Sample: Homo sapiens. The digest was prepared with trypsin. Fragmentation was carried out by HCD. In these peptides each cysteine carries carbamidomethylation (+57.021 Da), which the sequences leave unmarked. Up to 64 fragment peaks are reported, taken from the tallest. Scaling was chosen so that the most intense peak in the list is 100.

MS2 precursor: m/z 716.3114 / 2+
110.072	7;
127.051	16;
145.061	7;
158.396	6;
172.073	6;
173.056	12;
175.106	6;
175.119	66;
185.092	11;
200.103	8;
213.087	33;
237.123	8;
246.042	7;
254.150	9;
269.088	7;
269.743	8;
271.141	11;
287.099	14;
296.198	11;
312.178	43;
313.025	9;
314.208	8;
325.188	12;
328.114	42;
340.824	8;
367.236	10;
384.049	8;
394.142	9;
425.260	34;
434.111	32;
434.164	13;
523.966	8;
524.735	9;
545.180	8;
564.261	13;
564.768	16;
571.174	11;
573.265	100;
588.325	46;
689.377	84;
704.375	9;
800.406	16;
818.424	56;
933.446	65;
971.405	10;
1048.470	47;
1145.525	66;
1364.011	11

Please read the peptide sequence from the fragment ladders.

The 2+ precursor ion, m/z 716.3114, has neutral mass 1430.608 Da.

The y-ion series, read from the C-terminus, with a start of 19.018 (water plus a proton):
y1 175.119: +156.101 = R
y2 312.178: +137.059 = H
y3 425.260: +113.082 = L/I
y4 588.325: +163.065 = Y
y5 689.377: +101.052 = T
y6 818.424: +129.047 = E
y7 933.446: +115.022 = tentatively D
y8 1048.470: +115.024 = D
y9 1145.525: +97.055 = P
Delta mass, final y ion to intact peptide (MH+): 286.09 = residues left unassigned

Take a proton (1.007) as the start and read the b series from the N-terminus:
b2 173.056: +172.049 = tentatively D + G, order unknown
b3 287.099: +114.043 = N

Together the steps give <172.049>NPD<115.022>ETYLHR, with each open stretch written as its mass. L = Leu or Ile.

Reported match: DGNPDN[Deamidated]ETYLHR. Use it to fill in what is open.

- DG: calculated 172.048, observed 172.049
- N[Deamidated]: calculated 115.027, observed 115.022
Peptide mass: 1430.606 Da (calculated).

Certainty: 99%
Peak identities: 110.072 is imm H; 145.061 is a2; 172.073 is internal GN; 173.056 is b2; 175.119 is y1; 185.092 is internal PD-CO; 213.087 is internal PD; 269.088 is b3-H2O; 287.099 is b3; 312.178 is y2; 328.114 is internal PDN[Deamidated]; 425.260 is y3; 524.735 is y8^2+; 564.261 is y9-H2O^2+; 573.265 is y9^2+; 588.325 is y4; 689.377 is y5; 800.406 is y6-H2O; 818.424 is y6; 933.446 is y7; 1048.470 is y8; 1145.525 is y9